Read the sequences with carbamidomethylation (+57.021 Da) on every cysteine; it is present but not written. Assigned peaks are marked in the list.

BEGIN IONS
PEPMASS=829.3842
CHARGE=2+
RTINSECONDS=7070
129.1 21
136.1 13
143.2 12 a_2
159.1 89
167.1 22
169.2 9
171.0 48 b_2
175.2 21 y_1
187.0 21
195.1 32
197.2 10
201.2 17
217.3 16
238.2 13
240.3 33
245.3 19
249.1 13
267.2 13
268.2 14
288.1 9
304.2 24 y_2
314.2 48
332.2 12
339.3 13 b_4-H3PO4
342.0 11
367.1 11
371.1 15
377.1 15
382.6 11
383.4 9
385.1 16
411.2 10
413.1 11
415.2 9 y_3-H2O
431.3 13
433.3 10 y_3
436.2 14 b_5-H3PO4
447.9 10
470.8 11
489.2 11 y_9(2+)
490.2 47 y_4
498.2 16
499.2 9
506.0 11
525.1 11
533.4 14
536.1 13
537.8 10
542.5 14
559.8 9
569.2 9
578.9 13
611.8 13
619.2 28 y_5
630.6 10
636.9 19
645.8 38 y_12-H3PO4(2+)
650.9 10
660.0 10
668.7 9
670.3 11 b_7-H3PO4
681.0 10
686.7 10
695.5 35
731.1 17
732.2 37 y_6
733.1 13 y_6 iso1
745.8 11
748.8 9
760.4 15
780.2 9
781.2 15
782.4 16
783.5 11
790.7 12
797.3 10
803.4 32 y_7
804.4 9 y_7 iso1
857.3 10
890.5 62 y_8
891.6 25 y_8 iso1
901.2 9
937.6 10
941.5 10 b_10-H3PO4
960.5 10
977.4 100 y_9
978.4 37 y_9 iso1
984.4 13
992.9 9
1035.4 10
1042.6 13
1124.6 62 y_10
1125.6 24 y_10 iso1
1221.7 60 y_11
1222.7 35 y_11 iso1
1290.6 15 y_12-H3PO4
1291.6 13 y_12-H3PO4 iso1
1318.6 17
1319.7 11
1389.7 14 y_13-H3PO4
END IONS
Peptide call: VAVS(+79.97)PFSSALEGEER (high)
Mods: phosphorylation on S4
Elemental formula: C68H109N18O28P
Theoretical neutral mass: 1656.7396 Da
Mass error: +8.6 ppm
Observed mass: 1656.754 Da

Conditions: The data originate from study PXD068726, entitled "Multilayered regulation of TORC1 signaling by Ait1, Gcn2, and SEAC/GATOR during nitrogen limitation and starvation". Sampled organism(s): Saccharomyces cerevisiae. The proteins were cleaved with trypsin. Source instrument: Orbitrap Fusion Lumos. Fragment m/z values are accurate only to about 0.5.